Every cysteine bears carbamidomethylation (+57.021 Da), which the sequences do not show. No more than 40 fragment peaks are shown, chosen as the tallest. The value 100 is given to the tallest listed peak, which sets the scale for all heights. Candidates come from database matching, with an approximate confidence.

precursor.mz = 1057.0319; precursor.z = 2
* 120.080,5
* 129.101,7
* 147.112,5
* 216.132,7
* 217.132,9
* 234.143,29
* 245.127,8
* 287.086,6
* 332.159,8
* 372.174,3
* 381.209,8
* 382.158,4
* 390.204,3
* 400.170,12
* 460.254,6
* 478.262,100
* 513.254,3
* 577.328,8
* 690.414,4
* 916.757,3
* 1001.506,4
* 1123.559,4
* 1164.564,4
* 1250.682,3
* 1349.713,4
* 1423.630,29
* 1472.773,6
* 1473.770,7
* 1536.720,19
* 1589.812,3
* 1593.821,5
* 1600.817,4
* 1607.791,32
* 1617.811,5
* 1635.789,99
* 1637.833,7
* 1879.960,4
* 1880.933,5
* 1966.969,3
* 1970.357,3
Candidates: {"[Acetyl]-EDIIQGFRYGSDIVPFSK": "very strong"}
Explained intensity: 87%
Cleavages seen: 11 of 17
Residues the ladder does not order: E1-D2, Q5-R8, G10-D12
Peaks accounted for: 120.080 (F immonium), 129.101 (y1-H2O), 147.112 (y1), 216.132 (y2-H2O), 217.132 (int. PF-CO), 234.143 (y2), 245.127 (int. PF), 287.086 (b2), 332.159 (int. PFS), 372.174 (a3), 381.209 (y3), 382.158 (b3-H2O), 400.170 (b3), 460.254 (y4-H2O), 478.262 (y4), 513.254 (b4), 577.328 (y5), 690.414 (y6), 1001.506 (b8), 1164.564 (b9), 1423.630 (b12), 1536.720 (b13), 1600.817 (y14), 1607.791 (a14), 1635.789 (b14), 1966.969 (b17)

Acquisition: Material from Homo sapiens was analysed. The digest was prepared with trypsin. The method of fragmentation was HCD.